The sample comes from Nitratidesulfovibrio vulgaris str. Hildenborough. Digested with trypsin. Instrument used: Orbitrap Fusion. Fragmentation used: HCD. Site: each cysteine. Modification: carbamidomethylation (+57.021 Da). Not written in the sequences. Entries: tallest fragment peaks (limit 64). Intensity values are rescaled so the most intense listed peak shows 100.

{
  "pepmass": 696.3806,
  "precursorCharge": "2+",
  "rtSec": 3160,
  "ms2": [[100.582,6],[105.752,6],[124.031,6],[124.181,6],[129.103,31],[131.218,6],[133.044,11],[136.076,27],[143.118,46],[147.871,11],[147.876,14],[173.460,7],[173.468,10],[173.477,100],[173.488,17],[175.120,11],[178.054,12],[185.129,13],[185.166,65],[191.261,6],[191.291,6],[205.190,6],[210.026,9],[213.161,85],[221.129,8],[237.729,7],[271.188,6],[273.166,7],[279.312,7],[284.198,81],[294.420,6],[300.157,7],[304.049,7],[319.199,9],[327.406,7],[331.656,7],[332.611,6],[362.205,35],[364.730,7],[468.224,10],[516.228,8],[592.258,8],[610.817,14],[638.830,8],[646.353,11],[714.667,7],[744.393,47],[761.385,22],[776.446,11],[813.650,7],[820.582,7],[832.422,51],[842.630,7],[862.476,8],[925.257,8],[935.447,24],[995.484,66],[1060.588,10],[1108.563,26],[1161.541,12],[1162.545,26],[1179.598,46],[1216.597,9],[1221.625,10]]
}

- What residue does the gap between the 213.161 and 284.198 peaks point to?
  The difference is 71.037, which corresponds to alanine (A), residue mass 71.037.

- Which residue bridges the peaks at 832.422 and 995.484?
  The residue mass of tyrosine (Y) is 163.063, which matches the gap of 163.062.

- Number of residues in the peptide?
  Residue count: 13.

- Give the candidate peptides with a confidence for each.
  * VLALYADNAVSQK | 99%

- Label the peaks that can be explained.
  129.103 -> y1-H2O, 136.076 -> immonium Y, 185.129 -> internal-LA, 185.166 -> a2, 213.161 -> b2, 284.198 -> b3, 362.205 -> y3, 646.353 -> y6, 761.385 -> y7, 832.422 -> y8, 995.484 -> y9, 1108.563 -> y10, 1179.598 -> y11

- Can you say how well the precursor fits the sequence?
  The calculated m/z comes out at 696.3801, for an error of +0.7 ppm.

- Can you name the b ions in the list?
  b2 and b3.

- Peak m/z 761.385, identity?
  The peak at m/z 761.385 comes from y7, that is, the last 7 residues (DNAVSQK), charge 1+.

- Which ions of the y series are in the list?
  y3, y6, y7, y8, y9, y10 and y11.